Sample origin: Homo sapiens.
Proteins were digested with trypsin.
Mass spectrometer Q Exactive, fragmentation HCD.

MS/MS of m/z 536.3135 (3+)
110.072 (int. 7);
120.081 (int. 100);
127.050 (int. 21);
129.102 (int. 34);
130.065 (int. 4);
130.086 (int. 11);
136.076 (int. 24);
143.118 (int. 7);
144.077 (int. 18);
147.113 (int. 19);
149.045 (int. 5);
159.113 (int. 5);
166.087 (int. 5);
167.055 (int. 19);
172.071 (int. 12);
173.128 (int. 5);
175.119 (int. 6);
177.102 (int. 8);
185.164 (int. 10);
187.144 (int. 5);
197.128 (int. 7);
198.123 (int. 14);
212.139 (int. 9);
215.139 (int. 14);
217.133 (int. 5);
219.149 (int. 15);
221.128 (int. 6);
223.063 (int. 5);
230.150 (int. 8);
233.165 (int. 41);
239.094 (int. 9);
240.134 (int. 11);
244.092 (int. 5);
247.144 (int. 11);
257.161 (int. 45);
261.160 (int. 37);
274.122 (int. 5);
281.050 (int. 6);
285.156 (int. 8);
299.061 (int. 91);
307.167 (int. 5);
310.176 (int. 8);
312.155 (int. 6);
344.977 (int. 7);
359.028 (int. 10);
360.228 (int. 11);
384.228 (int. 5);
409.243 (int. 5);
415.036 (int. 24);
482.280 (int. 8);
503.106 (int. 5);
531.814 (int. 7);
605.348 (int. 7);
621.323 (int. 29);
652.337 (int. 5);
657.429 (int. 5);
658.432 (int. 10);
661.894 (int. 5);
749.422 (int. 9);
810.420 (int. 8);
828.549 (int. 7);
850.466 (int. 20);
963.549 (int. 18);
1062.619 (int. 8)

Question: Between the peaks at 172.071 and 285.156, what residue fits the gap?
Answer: The peaks are 113.085 apart, matching leucine or isoleucine (L/I) with residue mass 113.084.

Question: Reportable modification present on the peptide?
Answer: Yes, modified as follows: carbamidomethylation on the N-terminus.

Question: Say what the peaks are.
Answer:
ion	m/z
imm. F	120.081
y1-H2O+	129.102
y1-NH3+	130.086
imm. Y	136.076
a1+	144.077
y1+	147.113
b1+	172.071
a2+	257.161
b2+	285.156
y2+	310.176
int(PDV)	312.155
int(LFV)	360.228
y3+	409.243
y8++	482.280
y9++	531.814
y10++	605.348
y5+	621.323
y11++	661.894
y6+	749.422
y7+	850.466
y8+	963.549
y9+	1062.619

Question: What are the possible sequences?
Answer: (cam)-NILFVITKPDVYK [very likely, 90%]

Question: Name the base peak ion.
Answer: The peak at m/z 120.081 is assigned to imm. F, which represents the immonium ion of phenylalanine.

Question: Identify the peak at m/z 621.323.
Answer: m/z 621.323: y5+, the last 5 residues (PDVYK), charge 1+.

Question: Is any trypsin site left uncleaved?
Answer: No.